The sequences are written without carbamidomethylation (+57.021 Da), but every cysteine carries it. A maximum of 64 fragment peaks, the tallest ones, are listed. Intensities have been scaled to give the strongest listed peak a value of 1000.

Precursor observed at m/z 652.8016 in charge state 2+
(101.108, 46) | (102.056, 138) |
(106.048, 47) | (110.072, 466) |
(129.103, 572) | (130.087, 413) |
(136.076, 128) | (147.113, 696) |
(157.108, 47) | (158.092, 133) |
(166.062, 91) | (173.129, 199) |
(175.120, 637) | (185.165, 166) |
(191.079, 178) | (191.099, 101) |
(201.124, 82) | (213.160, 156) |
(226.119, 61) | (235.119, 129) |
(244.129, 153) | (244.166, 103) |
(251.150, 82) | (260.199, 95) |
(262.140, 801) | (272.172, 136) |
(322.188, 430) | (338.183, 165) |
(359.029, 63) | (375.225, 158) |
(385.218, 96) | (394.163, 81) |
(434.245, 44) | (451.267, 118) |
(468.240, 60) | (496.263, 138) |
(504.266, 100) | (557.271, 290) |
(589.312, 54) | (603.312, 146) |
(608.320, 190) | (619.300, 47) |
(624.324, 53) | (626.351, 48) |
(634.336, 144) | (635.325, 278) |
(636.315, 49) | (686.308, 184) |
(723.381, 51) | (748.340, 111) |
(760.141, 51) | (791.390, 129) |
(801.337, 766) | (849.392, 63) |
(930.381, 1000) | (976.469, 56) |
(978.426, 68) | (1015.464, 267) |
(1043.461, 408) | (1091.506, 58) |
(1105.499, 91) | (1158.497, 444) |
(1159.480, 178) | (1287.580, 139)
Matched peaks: 147.113 (y1+ +K) | 262.140 (y2+ +D) | 375.225 (y3+ +L) | 504.266 (y4+ +E) | 619.300 (y5+ +D) | 748.340 (y6+ +E) | 385.218 (b3+ +RVE) | 557.271 (b5+ +GD) | 686.308 (b6+ +E) | 801.337 (b7+ +D) | 930.381 (b8+ +E) | 1043.461 (b9+ +L) | 1158.497 (b10+ +D) | 129.103 (y1-H2O+) | 130.087 (y1-NH3+) | 244.129 (y2-H2O+) | 1015.464 (a9+) | 101.108 (immonium K) | 102.056 (immonium E)
First choice: RVEGDEDELDK, probability 0.99
Modified residues: none | Chemical formula: C52H85N15O24 | Precursor error: -0.4 ppm | Matched intensity: 53% | Cleavages seen: 7 of 10 | Source protein: S-adenosylmethionine synthase (metK, A0ABY3ZBU8) | Protein's organism: Streptomyces rimosus | Stretches of unproven order: R1-E3, G4-D5

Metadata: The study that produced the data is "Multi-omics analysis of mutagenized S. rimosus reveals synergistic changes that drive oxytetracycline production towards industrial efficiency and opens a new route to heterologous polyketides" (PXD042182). The biological material was derived from Streptomyces rimosus subsp. rimosus. The sample: material: cells. The protein sample was treated with trypsin for digestion. MS used: Q Exactive HF. The peak lists were processed by MaxQuant, which moves fragments of known charge to their 1+ m/z.